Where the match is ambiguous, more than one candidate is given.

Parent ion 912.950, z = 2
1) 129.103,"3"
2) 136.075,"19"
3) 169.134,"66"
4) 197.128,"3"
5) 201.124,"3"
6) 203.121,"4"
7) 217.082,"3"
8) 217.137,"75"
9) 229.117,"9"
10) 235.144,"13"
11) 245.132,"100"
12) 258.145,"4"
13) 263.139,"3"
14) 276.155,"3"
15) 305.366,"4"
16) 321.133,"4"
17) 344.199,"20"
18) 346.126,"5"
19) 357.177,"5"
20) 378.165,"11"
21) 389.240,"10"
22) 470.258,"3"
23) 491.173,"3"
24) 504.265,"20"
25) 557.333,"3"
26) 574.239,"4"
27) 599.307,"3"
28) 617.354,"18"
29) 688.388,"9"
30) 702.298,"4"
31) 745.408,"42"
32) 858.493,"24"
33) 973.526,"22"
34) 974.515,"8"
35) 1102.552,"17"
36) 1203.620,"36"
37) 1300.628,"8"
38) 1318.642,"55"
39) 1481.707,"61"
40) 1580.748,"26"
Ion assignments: 129.103 (y1-H2O) | 136.075 (immonium Y) | 201.124 (internal DL-CO) | 217.082 (internal DT) | 217.137 (a2) | 229.117 (internal DL) | 235.144 (internal VY-CO) | 245.132 (b2) | 258.145 (y2-H2O) | 263.139 (internal VY) | 276.155 (y2) | 344.199 (b3) | 346.126 (internal DTE) | 357.177 (internal DLGA) | 378.165 (internal VYD) | 389.240 (y3) | 504.265 (y4) | 617.354 (y5) | 688.388 (y6) | 745.408 (y7) | 858.493 (y8) | 973.526 (y9) | 1102.552 (y10) | 1203.620 (y11) | 1300.628 (y12-H2O) | 1318.642 (y12) | 1481.707 (y13) | 1580.748 (y14)
Ranking:
* LMVYDTEDLGALDLEK (near certain)
Mods: none | Calculated monoisotopic mass: 1823.8863 Da | Matched intensity: 85% | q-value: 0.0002 | Source protein: Uncharacterized protein (BJF96_g8607, A0A2J8CKR7) | Organism: Verticillium dahliae | Observed mass: 1823.885 Da | Order taken from the database: L1-M2, E15-K16

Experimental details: The sample under study is from Verticillium dahliae JR2. The sample: strain: JR2; material: mycelium; medium: potato dextrose medium; time: 72 h growth; extract: GFP-Trap affinity pull-down. The proteins had been digested by trypsin. Instrument: Q Exactive HF. Note that fragments of known charge are reported as if singly charged.